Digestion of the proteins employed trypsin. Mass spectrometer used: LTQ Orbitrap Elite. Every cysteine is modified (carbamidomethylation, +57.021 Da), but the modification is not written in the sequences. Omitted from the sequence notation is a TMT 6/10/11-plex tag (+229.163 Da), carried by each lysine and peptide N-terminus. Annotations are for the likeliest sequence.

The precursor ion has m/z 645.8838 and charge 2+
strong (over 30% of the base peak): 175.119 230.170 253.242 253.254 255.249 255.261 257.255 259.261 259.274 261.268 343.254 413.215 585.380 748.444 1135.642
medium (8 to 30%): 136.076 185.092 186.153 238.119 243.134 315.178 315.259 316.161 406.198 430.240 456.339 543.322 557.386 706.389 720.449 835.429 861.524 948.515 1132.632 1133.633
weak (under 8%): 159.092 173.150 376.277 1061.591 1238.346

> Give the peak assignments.
- 175.119: y1 +R
- 430.240: y4 +PSA
- 543.322: y5 +I
- 706.389: y6 +Y
- 835.429: y7 +E
- 948.515: y8 +L
- 343.254: b1 +L
- 456.339: b2 +L
- 585.380: b3 +E
- 748.444: b4 +Y
- 861.524: b5 +I
- 315.178: y3-H2O
- 316.161: y3-NH3
- 413.215: y4-NH3
- 315.259: a1
- 557.386: a3
- 720.449: a4
- 406.198: internal-LEY
- 136.076: Imm-Y
- 230.170: whole tag

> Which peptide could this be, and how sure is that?
LLEYIPSAR
Est. probability: 99%

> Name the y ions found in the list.
y1, y4, y5, y6, y7 and y8.

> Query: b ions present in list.
b1, b2, b3, b4 and b5.

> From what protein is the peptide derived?
Glycogen synthase kinase 3 beta (MGAL_10B067063, A0A8B6CP94), residues 318 to 326.